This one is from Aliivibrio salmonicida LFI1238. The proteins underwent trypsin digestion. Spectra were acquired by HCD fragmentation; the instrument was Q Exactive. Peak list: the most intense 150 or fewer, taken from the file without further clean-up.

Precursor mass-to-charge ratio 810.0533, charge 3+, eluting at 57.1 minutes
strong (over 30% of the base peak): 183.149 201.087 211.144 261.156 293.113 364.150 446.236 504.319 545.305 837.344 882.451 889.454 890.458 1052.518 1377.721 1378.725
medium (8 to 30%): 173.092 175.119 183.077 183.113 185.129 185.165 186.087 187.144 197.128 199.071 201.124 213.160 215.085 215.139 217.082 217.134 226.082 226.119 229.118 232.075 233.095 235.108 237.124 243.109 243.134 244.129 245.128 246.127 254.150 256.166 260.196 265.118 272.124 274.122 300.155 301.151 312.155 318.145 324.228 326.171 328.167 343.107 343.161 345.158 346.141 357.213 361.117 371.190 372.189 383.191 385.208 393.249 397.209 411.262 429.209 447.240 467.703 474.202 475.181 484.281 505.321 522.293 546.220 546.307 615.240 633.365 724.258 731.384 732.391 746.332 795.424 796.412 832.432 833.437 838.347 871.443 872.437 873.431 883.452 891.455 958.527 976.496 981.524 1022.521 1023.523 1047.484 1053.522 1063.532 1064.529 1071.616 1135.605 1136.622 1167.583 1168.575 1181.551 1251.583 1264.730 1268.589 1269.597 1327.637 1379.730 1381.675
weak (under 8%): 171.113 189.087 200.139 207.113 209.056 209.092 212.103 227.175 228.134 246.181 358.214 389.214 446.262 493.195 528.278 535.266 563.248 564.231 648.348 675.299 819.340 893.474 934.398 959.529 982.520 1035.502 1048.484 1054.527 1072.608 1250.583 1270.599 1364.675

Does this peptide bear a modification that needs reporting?
The answer is yes: carbamidomethylation on C6.

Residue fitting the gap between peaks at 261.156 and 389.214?
With a residue mass of 128.059, glutamine (Q) matches the gap of 128.058.

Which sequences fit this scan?
EAYEAC[Carbamidomethyl]LPILSEYGTWVGQNK [very high]

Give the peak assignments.
ion	m/z
a_2	173.092
b_2-H2O	183.077
b_2	201.087
y_2-NH3	244.129
y_2	261.156
int. LPI	324.228
int. EAC[Carbamidomethyl]-H2O	343.107
int. AC[Carbamidomethyl]L	345.158
b_3-H2O	346.141
int. EAC[Carbamidomethyl]	361.117
b_3	364.150
y_3-NH3	372.189
y_3	389.214
int. PILS	411.262
y_4-NH3	429.209
y_4	446.236
y_4 M+1	447.240
int. EAC[Carbamidomethyl]L	474.202
b_4-H2O	475.181
b_4	493.195
y_5-NH3	528.278
y_5	545.305
b_5-H2O	546.220
y_5 M+1	546.307
b_5	564.231
b_6	724.258
y_6	731.384
y_6 M+1	732.391
y_14++	796.412
b_7-H2O	819.340
y_7	832.432
y_7 M+1	833.437
b_7	837.344
b_7 M+1	838.347
y_8-H2O	871.443
y_8	889.454
y_8 M+1	890.458
y_8 M+2	891.455
b_8	934.398
b_9	1047.484
b_9 M+1	1048.484
y_9	1052.518
y_9 M+1	1053.522
y_9 M+2	1054.527
y_10	1181.551
y_11-H2O	1250.583
y_11-H2O M+1	1251.583
y_11	1268.589
y_11 M+1	1269.597
y_11 M+2	1270.599
y_12	1381.675
Probable second peptide in the scan: NQPLDAVSFILSC[Carbamidomethyl]R, 2+, precursor 810.41. Ions: y_1 175.119, b_2 243.109, y_4 535.266, y_5 648.348, y_6 795.424, y_7 882.451, y_8 981.524, y_10 1167.583, y_12 1377.721